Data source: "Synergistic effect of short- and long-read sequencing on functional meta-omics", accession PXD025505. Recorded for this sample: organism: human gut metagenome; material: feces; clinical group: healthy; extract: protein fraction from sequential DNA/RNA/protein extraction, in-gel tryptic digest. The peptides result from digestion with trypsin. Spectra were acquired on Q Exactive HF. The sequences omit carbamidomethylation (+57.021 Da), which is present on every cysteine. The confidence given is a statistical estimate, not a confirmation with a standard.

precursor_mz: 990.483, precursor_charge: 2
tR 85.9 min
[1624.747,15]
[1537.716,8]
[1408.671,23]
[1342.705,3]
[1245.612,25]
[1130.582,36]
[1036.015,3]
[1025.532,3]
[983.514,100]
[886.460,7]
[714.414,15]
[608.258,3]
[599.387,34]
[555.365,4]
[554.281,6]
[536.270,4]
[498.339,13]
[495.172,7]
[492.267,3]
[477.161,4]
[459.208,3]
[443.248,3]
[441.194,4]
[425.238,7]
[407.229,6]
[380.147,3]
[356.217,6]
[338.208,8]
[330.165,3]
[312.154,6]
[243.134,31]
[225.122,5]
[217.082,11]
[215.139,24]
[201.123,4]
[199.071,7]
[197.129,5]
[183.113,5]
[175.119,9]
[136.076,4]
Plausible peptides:
- ELLSEYDFPGDDTPIIR | almost certain
PTMs: none; Molecular formula: C89H134N20O31; Calculated monoisotopic mass: 1978.9524 Da; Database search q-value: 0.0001; Measured neutral mass: 1978.951 Da; Order not shown by the fragments: E1-L2, G10-D11, P14-I16
Peak labels:
983.514 y9
1130.582 y10
599.387 y5
243.134 b2
1245.612 y11
215.139 a2
1408.671 y12
714.414 y6
1624.747 y14
498.339 y4
217.082 internal SE
175.119 y1
338.208 b3-H2O
1537.716 y13
886.460 y8
199.071 internal SE-H2O
495.172 internal SEYD
425.238 b4-H2O
356.217 b3
312.154 internal LSE-H2O
554.281 b5-H2O
183.113 internal LS-H2O
225.122 b2-H2O
136.076 Imm-Y
201.123 internal LS
380.147 internal SEY
443.248 b4
330.165 internal LSE